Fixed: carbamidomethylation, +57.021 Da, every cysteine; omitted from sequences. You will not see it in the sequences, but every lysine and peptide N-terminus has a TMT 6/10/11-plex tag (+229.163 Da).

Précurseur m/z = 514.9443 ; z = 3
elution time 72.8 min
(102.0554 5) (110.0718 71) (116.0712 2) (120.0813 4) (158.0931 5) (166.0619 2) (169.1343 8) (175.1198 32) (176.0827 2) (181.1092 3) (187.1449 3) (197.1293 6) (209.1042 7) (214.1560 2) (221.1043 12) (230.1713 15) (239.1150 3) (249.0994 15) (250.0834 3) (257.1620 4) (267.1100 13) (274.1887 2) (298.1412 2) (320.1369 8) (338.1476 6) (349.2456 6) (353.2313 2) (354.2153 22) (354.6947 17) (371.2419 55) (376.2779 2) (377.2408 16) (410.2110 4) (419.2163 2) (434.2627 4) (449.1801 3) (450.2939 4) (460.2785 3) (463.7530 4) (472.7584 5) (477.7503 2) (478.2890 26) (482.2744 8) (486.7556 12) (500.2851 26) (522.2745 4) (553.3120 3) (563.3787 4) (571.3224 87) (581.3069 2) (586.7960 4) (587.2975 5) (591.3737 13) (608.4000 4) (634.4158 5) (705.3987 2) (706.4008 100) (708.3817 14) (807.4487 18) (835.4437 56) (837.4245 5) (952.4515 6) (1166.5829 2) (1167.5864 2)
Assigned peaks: Imm-E = 102.0554, Imm-H = 110.0718, Imm-F = 120.0813, y1-NH3 = 158.0931, internal PV-CO = 169.1343, y1 = 175.1198, internal HA-CO = 181.1092, internal PV = 197.1293, internal HA = 209.1042, cleaved tag = 230.1713, internal EH-CO = 239.1150, internal EH-H2O = 249.0994, y2-NH3 = 257.1620, internal EH = 267.1100, y2 = 274.1887, internal AEP = 298.1412, internal EHA-H2O = 320.1369, internal EHA = 338.1476, a1 = 349.2456, y3-H2O = 353.2313, y3-NH3 = 354.2153, y6^2+ = 354.6947, y3 = 371.2419, b1 = 377.2408, y7-H2O^2+ = 410.2110, y7^2+ = 419.2163, a2 = 450.2939, b2-H2O = 460.2785, b6-H2O^2+ = 477.7503, b2 = 478.2890, y4-H2O = 482.2744, b6^2+ = 486.7556, y4 = 500.2851, b7^2+ = 522.2745, y5-H2O = 553.3120, a3 = 563.3787, y5 = 571.3224, b8^2+ = 586.7960, b8^2+ isotope = 587.2975, b3 = 591.3737, b4 = 706.4008, y6 = 708.3817, a5 = 807.4487, b5 = 835.4437, y7 = 837.4245, y8 = 952.4515, y10 = 1166.5829, y10 isotope = 1167.5864
Peptide call: FTLDEHAEPVR, 99%
Modifications: only the fixed ones
Formula: C66[13C]4H108N17[15N]O21
Monoisotopic mass: 1541.8041 Da
Error: +4.5 ppm
Intensity explained: 93%
Bond coverage: 10 of 10
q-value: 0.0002
Source protein: Uncharacterized protein (Dhaf_1557, B8FP82)
Location: 264-274
Protein's organism: Desulfitobacterium hafniense

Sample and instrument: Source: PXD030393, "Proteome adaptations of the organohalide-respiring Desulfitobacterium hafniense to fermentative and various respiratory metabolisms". The origin of the sample is Desulfitobacterium hafniense DCB-2. Recorded for this sample: strain: DCB-2; material: cells; extract: OFF-Gel peptide fraction; fraction: 02. The protease used was trypsin. Mass spectrometer Orbitrap Fusion Lumos, fragmentation HCD.